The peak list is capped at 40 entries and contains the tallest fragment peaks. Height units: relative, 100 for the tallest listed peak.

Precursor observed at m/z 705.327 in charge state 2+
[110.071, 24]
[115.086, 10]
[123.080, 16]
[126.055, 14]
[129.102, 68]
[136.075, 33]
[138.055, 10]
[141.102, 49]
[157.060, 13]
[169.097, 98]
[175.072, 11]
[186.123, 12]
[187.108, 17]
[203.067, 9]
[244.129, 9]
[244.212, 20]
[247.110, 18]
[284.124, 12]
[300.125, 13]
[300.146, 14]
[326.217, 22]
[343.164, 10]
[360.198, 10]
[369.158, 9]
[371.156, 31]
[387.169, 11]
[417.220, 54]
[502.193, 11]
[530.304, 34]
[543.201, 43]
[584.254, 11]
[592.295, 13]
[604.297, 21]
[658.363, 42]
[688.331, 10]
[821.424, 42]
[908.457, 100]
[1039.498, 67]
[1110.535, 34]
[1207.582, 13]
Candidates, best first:
1. SDPAMSYQIGRNA, 99%
Elemental formula: C58H92N18O21S; Theoretical neutral mass: 1408.6405 Da; Share of listed intensity explained: 65%; Observed mass: 1408.639 Da
Matched peaks: 360.198: y3; 417.220: y4; 530.304: y5; 658.363: y6; 821.424: y7; 908.457: y8; 1039.498: y9; 1110.535: y10; 1207.582: y11; 604.297: y11++; 203.067: b2; 371.156: b4; 502.193: b5; 175.072: a2; 141.102: int. PA-CO; 169.097: int. PA; 284.124: int. DPA; 387.169: int. PAMS; 136.075: Imm-Y

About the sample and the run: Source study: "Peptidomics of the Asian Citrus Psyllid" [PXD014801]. Sample origin: Diaphorina citri. The peptides were not produced by a protease digestion step. Data were collected on Orbitrap Fusion Lumos.